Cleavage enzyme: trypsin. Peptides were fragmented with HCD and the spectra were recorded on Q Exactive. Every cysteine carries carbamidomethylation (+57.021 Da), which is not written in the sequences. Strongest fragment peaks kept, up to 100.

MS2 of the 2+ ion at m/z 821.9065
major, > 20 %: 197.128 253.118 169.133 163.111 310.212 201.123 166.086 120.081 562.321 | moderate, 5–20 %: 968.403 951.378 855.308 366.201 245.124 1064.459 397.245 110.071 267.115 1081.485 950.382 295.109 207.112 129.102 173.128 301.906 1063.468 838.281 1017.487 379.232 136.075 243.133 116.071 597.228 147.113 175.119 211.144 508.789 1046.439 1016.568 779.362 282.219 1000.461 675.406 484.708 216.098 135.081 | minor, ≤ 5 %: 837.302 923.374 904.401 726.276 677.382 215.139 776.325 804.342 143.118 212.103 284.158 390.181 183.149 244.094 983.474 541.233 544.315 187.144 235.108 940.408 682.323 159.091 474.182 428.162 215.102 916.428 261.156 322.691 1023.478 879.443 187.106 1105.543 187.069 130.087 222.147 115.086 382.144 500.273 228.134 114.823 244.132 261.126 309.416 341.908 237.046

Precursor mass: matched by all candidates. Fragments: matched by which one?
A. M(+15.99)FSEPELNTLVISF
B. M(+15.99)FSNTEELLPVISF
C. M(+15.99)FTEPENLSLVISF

B, i.e. M(+15.99)FSNTEELLPVISF. Matched b and y ions: 5 for A, 12 for B and 4 for C.

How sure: very high, 99%
Peak labels: 120.081 imm(F) | 166.086 y1 | 235.108 y2-H2O | 253.118 y2 | 267.115 a2 | 295.109 b2 | 310.212 internal LPV | 366.201 y3 | 382.144 b3 | 397.245 internal PVIS | 474.182 internal NTEE | 544.315 y5-H2O | 562.321 y5 | 597.228 b5 | 675.406 y6 | 726.276 b6 | 837.302 b7-H2O | 838.281 b7-NH3 | 855.308 b7 | 904.401 b8-CH4SO | 940.408 a8 | 950.382 b8-H2O | 951.378 b8-NH3 | 968.403 b8 | 1017.487 b9-CH4SO | 1063.468 b9-H2O | 1064.459 b9-NH3 | 1081.485 b9